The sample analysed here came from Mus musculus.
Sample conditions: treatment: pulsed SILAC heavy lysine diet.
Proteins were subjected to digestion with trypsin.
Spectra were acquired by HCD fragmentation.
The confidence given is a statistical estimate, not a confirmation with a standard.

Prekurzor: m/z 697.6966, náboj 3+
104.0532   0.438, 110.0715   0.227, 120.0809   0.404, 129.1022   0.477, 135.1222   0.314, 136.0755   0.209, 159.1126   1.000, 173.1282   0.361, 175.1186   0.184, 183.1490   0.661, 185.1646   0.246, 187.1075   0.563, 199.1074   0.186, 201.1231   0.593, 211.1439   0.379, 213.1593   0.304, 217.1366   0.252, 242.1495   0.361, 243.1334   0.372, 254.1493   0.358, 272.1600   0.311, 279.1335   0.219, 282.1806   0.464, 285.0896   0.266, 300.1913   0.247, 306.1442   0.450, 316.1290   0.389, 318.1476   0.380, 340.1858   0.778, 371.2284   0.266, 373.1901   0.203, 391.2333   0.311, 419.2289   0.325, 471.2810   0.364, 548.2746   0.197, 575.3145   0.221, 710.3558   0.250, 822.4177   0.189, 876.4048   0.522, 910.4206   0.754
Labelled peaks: 104.0532 is imm. M, 159.1126 is a_2, 175.1186 is y_1, 187.1075 is b_2, 318.1476 is b_3, 371.2284 is internal-LEK, 373.1901 is internal-MLQ, 548.2746 is y_4, 710.3558 is y_12(2+), 822.4177 is y_14-NH3(2+)
Call: SVMLQIAATELEKEESR(cit)R
Chance of being right: 0.40
Lower-ranked matches: none found
Neutral mass: 2090.068 Da